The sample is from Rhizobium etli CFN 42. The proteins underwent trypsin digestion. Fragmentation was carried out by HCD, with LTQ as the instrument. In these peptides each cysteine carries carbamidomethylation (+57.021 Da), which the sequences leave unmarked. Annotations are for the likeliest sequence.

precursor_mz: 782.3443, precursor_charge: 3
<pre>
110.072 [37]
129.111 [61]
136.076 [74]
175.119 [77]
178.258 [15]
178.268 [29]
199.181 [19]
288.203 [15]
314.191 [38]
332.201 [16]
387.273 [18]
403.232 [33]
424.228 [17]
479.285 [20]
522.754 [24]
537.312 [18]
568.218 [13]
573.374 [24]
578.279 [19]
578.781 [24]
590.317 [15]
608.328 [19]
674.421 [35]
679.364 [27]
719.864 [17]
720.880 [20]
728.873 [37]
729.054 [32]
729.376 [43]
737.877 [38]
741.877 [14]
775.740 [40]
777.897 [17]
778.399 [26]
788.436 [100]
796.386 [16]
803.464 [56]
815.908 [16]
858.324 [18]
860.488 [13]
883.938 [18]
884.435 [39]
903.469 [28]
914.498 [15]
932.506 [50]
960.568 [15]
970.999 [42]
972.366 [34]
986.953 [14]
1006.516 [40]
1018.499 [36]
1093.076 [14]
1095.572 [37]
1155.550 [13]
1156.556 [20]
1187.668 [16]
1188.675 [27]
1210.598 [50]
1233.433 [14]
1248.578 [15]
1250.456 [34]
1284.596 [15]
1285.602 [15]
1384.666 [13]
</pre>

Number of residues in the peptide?
Number of residues: 20.

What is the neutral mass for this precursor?
2344.011 Da, calculated as (m/z − 1.00728) × 3.

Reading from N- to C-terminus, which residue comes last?
Arginine [R].

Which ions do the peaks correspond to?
[(175.119, "y1"), (288.203, "y2"), (387.273, "y3"), (573.374, "y5"), (674.421, "y6"), (803.464, "y7"), (932.506, "y8"), (1095.572, "y9"), (1210.598, "y10"), (858.324, "b8"), (972.366, "b9"), (568.218, "b10^2+"), (1250.456, "b11"), (914.498, "y8-H2O"), (1233.433, "b11-NH3"), (110.072, "imm. H"), (136.076, "imm. Y")]

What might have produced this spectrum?
HSETSSNDNYDYEETSVVLR, 0.99

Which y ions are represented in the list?
y1, y2, y3, y5, y6, y7, y8, y9 and y10.